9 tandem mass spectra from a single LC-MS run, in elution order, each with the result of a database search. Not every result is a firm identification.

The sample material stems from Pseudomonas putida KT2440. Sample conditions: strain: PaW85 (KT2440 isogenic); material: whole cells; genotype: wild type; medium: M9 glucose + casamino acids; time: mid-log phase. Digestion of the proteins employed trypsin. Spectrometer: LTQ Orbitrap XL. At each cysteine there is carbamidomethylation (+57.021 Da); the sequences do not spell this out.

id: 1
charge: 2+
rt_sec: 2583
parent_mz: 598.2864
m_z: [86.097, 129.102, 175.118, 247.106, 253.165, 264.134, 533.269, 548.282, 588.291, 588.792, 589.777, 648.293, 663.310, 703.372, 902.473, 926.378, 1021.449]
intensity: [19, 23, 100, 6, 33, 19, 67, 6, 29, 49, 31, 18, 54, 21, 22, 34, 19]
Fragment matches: y1 +R at 175.12; y5 at 533.27; y6 +D at 648.29; y8 +YD at 926.38; b4 at 548.28; b5 +D at 663.31; b9 at 1021.45; b2-17 at 253.17; precursor-17^2+ at 589.78; imm L/I at 86.10
Candidate sequences:
1. IRYDDASAER - 0.90
Backbone bonds with an ion: 4 of 9; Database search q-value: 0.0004; Observed mass: 1194.558 Da; Order not shown by the fragments: I1-R2, Y3-D4, A6-E9

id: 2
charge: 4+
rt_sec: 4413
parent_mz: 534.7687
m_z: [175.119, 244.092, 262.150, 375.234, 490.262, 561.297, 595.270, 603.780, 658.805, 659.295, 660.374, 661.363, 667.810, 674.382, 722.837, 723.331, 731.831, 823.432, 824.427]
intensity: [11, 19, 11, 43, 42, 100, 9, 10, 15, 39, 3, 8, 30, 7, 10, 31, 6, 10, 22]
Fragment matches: y1 +R at 175.12; y2 +S at 262.15; y3 +I at 375.23; y4 +D at 490.26; y5 +A at 561.30; y6 +I at 674.38; b10^2+ at 603.78; b11^2+ +Q at 667.81; b10-17^2+ at 595.27; b11-18^2+ at 658.81; b11-17^2+ at 659.30; b12-18^2+ at 722.84; b12-17^2+ at 723.33; internal QD at 244.09
Candidate sequences:
1. QNLQHQDRDAQQIADISR - 0.90
Backbone bonds with an ion: 8 of 17; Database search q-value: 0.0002; Observed mass: 2135.046 Da; Order not shown by the fragments: Q1-A10

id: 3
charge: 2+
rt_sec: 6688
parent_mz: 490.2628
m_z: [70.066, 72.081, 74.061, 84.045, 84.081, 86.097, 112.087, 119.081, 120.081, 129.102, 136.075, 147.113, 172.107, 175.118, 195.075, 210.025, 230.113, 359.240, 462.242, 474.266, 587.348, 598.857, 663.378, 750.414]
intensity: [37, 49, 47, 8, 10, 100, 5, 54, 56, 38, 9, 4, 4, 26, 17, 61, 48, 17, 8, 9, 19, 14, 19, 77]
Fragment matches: y1 +R at 175.12; y3 +AL at 359.24; y4 +D at 474.27; y5 +L at 587.35; y6 +Y at 750.41; b2 +TQ at 230.11; a1 at 74.06; imm Q-17 at 84.05; imm L/I at 86.10; imm R-17 at 112.09; imm Y at 136.08
Candidate sequences:
1. TQYLDALR - 0.99
Backbone bonds with an ion: 5 of 7; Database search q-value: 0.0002; Observed mass: 978.511 Da; Order not shown by the fragments: T1-Q2, A6-L7

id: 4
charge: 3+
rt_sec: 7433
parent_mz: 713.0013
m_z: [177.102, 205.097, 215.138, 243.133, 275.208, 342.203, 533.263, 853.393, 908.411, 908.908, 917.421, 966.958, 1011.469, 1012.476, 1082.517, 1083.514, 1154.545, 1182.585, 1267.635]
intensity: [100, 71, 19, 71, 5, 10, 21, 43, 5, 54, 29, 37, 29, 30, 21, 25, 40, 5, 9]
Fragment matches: y2 +KK at 275.21; y9 at 1154.55; y10 +I at 1267.64; y14^2+ at 853.39; y15^2+ +Q at 917.42; y16^2+ +V at 966.96; b2 +GF at 205.10; y15-18^2+ at 908.41; y15-17^2+ at 908.91; a2 at 177.10
Candidate sequences:
1. GFVQDDAHIFCTEDQVKK - 0.90
Backbone bonds with an ion: 6 of 17; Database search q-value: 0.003; Observed mass: 2135.982 Da; Order not shown by the fragments: G1-F2, D5-H8, F10-V16

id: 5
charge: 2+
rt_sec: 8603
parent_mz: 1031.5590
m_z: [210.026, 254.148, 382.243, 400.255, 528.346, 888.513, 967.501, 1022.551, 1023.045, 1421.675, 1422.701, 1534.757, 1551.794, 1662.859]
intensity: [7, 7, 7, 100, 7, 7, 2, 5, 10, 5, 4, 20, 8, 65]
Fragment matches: y4 at 400.26; y5 +K at 528.35; y16^2+ at 888.51; b13 at 1421.68; b14 +L at 1534.76; b15 +K at 1662.86; y4-18 at 382.24; precursor-18^2+ at 1022.55; precursor-17^2+ at 1023.05; internal PGV at 254.15
Candidate sequences:
1. GNDQVRFELGAYALKPGVK - 0.60
2. anything else - 0.40
Observed mass: 2061.103 Da

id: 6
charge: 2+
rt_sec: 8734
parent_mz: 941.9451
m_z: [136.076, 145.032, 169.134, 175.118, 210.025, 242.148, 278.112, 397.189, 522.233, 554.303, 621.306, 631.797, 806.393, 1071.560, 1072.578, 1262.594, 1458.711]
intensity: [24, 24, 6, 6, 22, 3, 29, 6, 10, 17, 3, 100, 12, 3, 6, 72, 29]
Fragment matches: y1 +R at 175.12; y4 +HEI at 554.30; y6 +HD at 806.39; y10 at 1262.59; y10^2+ at 631.80; y12 +PV at 1458.71; b3 +GGY at 278.11; b5 +FP at 522.23; b6 +V at 621.31; imm Y at 136.08
Candidate sequences:
1. GGYFPVPPFDHDHEIR - 0.90
Backbone bonds with an ion: 7 of 15; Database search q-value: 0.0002; Observed mass: 1881.876 Da; Order not shown by the fragments: G1-Y3, P7-D10, H11-D12, H13-I15

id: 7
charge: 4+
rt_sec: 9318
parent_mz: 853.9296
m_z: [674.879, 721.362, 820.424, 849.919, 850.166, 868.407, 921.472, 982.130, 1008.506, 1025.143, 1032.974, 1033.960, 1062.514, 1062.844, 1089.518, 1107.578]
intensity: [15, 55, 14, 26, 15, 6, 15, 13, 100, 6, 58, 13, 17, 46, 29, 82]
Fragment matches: y6 at 721.36; y7 +V at 820.42; y8 +T at 921.47; y9 +S at 1008.51; y10 +V at 1107.58; y12^2+ +LK at 674.88; y30^3+ at 1062.51; b17^2+ at 868.41; b20^2+ +VDD at 1032.97; b21^2+ +L at 1089.52; y30^3+ iso1 at 1062.84
Candidate sequences:
1. KVLESAVANAEHNEGADVDDLKVSTVFVNEGR - 0.90
Backbone bonds with an ion: 9 of 31; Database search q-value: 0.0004; Observed mass: 3411.689 Da; Order not shown by the fragments: K1-V2, L3-D17, V18-D20, F27-R32

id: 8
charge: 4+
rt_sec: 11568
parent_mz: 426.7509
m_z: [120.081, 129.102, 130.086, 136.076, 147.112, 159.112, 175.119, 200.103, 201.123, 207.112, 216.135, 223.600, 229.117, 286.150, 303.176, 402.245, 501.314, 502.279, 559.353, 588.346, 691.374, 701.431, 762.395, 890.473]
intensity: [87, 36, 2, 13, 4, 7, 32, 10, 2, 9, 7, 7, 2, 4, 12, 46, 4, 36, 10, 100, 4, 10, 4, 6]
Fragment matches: y1 +R at 175.12; y2 +Q at 303.18; y3 +V at 402.25; y4 +V at 501.31; y5 +S at 588.35; y6 +L at 701.43; b2 +SK at 216.14; b7 at 691.37; b9 +AQ at 890.47; b10^2+ +L at 502.28; y2-17 at 286.15; internal AQ at 200.10; internal LS at 201.12; imm F at 120.08
Candidate sequences:
1. SKFGLSAAQLLSVVQR - 0.50
2. SKFGLSAAQLISVVQR - 0.50
I/L variants: identical fragment masses.
Observed mass: 1702.974 Da

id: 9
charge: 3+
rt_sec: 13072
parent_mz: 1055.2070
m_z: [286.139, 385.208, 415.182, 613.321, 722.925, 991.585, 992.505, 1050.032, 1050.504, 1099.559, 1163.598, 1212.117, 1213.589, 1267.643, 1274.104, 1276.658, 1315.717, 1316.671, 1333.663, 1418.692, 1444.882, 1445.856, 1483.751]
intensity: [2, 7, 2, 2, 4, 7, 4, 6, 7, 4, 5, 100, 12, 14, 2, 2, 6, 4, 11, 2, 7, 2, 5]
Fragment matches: y9 at 991.59; y13^2+ at 722.93; y17^2+ at 992.51; y18^2+ +D at 1050.03; y19^2+ +V at 1099.56; y21^2+ +GA at 1163.60; y22^2+ +P at 1212.12; y24^2+ +DQ at 1333.66; y26^2+ +GL at 1418.69; b4 at 385.21; b6 +LD at 613.32; y23-17^2+ at 1267.64; internal VEG at 286.14; internal EGLD at 415.18
Candidate sequences:
1. VVEGLDQPGAVDYSCEPKLDGLAVSLLYR - 0.90
Backbone bonds with an ion: 11 of 28; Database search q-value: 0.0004; Observed mass: 3162.599 Da; Order not shown by the fragments: V1-E3, G9-A10, Y13-E16, P17-D20, G21-R29